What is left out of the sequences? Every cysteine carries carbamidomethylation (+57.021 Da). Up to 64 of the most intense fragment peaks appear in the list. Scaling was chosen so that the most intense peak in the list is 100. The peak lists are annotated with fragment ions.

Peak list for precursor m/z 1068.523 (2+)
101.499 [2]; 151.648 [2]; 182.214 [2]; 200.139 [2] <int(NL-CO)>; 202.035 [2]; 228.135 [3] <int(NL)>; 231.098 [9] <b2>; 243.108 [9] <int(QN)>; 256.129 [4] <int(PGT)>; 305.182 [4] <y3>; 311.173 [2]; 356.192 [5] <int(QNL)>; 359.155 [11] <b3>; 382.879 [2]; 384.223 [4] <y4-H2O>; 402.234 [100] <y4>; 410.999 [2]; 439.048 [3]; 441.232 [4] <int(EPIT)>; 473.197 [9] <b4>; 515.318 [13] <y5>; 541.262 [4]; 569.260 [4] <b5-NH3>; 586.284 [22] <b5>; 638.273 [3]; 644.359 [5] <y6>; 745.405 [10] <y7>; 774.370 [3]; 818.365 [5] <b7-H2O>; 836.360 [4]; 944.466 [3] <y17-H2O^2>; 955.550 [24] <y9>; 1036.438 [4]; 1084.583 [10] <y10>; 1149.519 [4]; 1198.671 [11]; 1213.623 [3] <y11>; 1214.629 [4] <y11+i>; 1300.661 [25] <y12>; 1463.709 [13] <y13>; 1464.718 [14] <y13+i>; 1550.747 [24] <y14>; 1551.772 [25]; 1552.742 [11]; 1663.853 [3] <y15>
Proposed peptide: TEQNLSYSEEPITEIPGTK
Confidence: 99%
Other candidates: none in contention
Formula: C92H146N22O36
Calculated mass: 2135.0270 Da
Matched intensity: 80%
Bond coverage: 14 of 18
Neutral mass: 2135.031 Da

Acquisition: organism=Homo sapiens. Sample details: method: Q Exactive, LC-MS/MS. Fragmentation was carried out by HCD.